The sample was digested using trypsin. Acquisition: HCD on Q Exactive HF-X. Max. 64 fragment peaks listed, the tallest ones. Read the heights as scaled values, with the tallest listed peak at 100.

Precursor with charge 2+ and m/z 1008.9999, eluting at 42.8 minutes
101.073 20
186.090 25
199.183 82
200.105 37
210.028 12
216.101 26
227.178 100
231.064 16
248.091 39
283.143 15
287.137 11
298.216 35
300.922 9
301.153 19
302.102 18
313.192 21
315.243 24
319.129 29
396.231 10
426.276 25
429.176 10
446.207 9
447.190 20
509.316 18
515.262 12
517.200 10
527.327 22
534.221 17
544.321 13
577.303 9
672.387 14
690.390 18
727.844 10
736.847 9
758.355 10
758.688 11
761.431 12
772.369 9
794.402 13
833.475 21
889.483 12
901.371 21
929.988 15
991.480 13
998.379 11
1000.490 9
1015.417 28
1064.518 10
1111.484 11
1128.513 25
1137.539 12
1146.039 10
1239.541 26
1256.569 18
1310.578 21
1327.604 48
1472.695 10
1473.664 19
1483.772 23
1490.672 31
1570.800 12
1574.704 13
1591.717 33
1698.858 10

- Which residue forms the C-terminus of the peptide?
  That is aspartate (D).

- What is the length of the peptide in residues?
  The peptide has 18 residues.

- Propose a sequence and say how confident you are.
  {"LLAQTYAQLNHTESQAND": 0.99}

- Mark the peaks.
  imm. Q (101.073) | internal-AN (186.090) | a2+ (199.183) | internal-AQ (200.105) | internal-SQ (216.101) | b2+ (227.178) | y2-NH3+ (231.064) | y2+ (248.091) | internal-AQT-H2O (283.143) | internal-SQA (287.137) | b3+ (298.216) | internal-AQT (301.153) | y3-NH3+ (302.102) | internal-LAQ (313.192) | y3+ (319.129) | b4+ (426.276) | y4-H2O+ (429.176) | y4+ (447.190) | b5-H2O+ (509.316) | y5-NH3+ (517.200) | b5+ (527.327) | y5+ (534.221) | b6-H2O+ (672.387) | b6+ (690.390) | b7+ (761.431) | b8+ (889.483) | y8+ (901.371) | y9-NH3+ (998.379) | parent-NH3++ (1000.490) | y9+ (1015.417) | y10-NH3+ (1111.484) | y10+ (1128.513) | y11-NH3+ (1239.541) | y11+ (1256.569) | y12-NH3+ (1310.578) | y12+ (1327.604) | y13-NH3+ (1473.664) | b13+ (1483.772) | y13+ (1490.672) | b14+ (1570.800) | y14-NH3+ (1574.704) | y14+ (1591.717) | b15+ (1698.858)

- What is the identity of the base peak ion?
  The ion observed at m/z 227.178 is b2+. It represents the first 2 residues (LL), charge 1+.